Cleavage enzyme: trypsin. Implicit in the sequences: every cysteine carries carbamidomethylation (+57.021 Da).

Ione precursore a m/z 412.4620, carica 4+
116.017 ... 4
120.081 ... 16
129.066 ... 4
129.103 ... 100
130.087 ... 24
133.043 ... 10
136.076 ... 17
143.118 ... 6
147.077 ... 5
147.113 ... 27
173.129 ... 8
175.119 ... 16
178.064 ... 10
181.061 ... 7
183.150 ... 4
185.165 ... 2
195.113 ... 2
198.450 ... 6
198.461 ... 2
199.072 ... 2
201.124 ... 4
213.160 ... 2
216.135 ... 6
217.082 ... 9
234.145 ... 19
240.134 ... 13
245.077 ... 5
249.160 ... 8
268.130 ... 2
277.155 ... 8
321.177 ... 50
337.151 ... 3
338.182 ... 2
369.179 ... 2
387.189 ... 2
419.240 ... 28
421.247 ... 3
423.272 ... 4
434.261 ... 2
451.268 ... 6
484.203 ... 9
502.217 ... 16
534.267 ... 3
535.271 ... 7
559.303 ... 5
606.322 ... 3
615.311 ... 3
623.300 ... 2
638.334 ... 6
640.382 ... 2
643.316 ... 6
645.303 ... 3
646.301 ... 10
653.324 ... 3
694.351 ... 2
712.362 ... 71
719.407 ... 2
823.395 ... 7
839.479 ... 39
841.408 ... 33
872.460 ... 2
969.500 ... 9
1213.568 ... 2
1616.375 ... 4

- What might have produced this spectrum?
  DEKEPLRETDLSSK
Estimated confidence: confident

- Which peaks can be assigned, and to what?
  129.103 y1-H2O | 130.087 y1-NH3 | 147.113 y1 | 216.135 y2-H2O | 217.082 a2 | 234.145 y2 | 245.077 b2 | 321.177 y3 | 369.179 int EKE-H2O | 387.189 int EKE | 434.261 y4 | 484.203 b4-H2O | 502.217 b4 | 712.362 int PLRETD | 1213.568 b10

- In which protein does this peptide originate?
  Paramyosin (A0A3Q0KFC9), residues 19 to 32; number of other genes with the same peptide: 1.

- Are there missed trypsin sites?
  Cleavage was missed after K3 and R7, for a total of 2.